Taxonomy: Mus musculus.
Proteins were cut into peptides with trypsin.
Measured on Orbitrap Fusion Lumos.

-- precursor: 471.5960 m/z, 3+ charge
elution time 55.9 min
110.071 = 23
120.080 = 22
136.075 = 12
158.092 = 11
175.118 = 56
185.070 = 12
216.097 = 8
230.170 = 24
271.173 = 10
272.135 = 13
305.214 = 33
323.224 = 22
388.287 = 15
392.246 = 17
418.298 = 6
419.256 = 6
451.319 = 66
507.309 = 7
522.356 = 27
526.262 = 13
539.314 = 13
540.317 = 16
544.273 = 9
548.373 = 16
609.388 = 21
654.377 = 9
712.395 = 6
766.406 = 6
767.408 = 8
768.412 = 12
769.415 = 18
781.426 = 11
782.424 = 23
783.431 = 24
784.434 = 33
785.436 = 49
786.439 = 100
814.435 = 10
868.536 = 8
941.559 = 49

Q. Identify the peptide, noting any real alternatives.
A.
- QSLSQM[Oxidation]LSAK[TMTpro] (99%)

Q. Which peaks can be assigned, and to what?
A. 216.10 b2 | 305.21 cleaved tag | 451.32 y1 | 522.36 y2 | 526.26 b5-H2O | 544.27 b5 | 609.39 y3

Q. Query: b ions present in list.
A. b2 and b5.

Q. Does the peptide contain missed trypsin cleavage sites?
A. No site was missed.

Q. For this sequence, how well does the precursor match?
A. By calculation the m/z is 471.5961, which means an error of -0.3 ppm.

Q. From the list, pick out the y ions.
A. y1, y2 and y3.